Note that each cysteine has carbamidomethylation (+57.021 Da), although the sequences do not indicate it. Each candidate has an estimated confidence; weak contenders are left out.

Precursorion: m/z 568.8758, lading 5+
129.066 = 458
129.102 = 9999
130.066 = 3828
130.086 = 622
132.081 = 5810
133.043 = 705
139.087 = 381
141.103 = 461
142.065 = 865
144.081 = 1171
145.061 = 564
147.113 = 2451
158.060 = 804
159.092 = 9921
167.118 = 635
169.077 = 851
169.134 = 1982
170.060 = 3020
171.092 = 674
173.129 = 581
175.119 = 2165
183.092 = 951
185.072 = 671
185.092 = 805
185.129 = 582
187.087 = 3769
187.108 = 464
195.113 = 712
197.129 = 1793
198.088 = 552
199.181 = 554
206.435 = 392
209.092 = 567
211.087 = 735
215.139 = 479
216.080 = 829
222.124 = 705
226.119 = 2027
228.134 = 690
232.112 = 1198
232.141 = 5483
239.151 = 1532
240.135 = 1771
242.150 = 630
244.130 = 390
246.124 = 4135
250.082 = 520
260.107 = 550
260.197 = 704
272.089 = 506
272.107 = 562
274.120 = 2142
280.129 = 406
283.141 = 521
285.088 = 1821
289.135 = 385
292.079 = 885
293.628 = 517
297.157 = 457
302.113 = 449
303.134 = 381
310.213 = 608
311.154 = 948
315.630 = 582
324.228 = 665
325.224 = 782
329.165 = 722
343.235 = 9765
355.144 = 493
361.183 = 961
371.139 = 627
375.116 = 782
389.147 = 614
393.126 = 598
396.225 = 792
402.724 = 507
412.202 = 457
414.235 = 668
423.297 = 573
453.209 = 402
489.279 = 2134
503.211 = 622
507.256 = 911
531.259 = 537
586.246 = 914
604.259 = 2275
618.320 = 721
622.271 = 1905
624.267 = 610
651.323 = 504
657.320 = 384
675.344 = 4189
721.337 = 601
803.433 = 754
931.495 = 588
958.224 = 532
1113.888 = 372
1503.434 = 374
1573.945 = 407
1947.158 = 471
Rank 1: KCMTTVSWDGDKLQCVQKGEKEGR - almost certain, 99%
Error: +0.4 ppm | Explained intensity: 26% | Bonds covered: 11 of 23 | Species: Homo sapiens | Measured neutral mass: 2839.343 Da | Stretches of unproven order: K1-C2, M3-T5, S7-V16
Fragment assignments: 133.043 immonium C(cam) | 159.092 immonium W | 175.119 y1 | 232.141 y2 | 272.107 b2-NH3 | 289.135 b2 | 361.183 y3 | 375.116 internal-CMT-H2O | 389.147 internal-SWD | 393.126 internal-CMT | 414.235 internal-GDKL | 489.279 y4 | 503.211 b4-H2O | 618.320 y5 | 622.271 b5 | 651.323 y11-NH3^2 | 675.344 y6 | 721.337 b6 | 803.433 y7 | 931.495 y8

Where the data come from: In terms of species, the sample is from Homo sapiens. Proteolysis: trypsin. The technique used to fragment the peptides was HCD.